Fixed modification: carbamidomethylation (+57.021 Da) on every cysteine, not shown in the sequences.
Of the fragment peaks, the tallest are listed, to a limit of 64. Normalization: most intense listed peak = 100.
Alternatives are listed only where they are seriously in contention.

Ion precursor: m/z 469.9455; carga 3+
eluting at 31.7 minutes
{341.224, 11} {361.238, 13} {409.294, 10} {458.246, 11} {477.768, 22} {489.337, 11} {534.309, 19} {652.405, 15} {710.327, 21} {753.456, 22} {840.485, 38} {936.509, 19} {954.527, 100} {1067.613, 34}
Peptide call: LNLINSTYKTLK
Reliability: 0.99
Modified residues: none
Calculated mass: 1406.8133 Da
Precursor error: +1.0 ppm
Matched intensity: 81%
Bonds covered: 6 of 11
Protein match: ATP synthase subunit b, chloroplastic (atpF, P56759)
Protein positions: 108-119
Precursor neutral mass: 1406.815 Da
Stretches of unproven order: L1-L3, K9-K12
Ions assigned:
- 477.768: y8^2+
- 489.337: y4
- 534.309: y9^2+
- 652.405: y5
- 753.456: y6
- 840.485: y7
- 936.509: y8-18
- 954.527: y8
- 1067.613: y9

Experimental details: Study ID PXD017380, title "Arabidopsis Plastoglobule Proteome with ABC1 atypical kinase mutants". organism=Arabidopsis thaliana. Conditions of this sample: strain: Col-0; time: 2.5 weeks growth; medium: soil, 16 hour photoperiod. Cleaved with trypsin. Data were collected on Q Exactive.